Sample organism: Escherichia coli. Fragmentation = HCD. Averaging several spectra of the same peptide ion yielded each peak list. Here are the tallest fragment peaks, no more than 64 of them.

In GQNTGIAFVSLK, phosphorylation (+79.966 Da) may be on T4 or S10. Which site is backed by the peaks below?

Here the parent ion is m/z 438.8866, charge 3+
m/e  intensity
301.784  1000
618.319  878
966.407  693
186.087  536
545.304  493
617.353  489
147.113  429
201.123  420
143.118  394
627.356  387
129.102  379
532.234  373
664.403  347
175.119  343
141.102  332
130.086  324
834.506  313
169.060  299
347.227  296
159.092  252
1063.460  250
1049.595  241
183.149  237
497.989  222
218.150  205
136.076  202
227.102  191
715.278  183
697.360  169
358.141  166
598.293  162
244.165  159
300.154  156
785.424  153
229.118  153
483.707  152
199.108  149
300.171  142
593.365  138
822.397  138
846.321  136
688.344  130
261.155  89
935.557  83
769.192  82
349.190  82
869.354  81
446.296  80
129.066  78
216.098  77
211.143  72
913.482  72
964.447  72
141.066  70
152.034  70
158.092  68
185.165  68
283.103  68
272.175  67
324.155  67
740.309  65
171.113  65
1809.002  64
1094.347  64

Site: T4. Peptide: GQNT(+79.97)GIAFVSLK. y3 at 347.227, y6 at 664.403 and y8 at 834.506 can be explained by T4 but not by S10.

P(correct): 99%
Peak assignments: y1-H2O (129.102), y1-NH3 (130.086), y1 (147.113), a2 (158.092), b2-NH3 (169.060), b2 (186.087), b3-NH3 (283.103), y3 (347.227), y4 (446.296), y5 (593.365), y6 (664.403), y8 (834.506), b8 (869.354)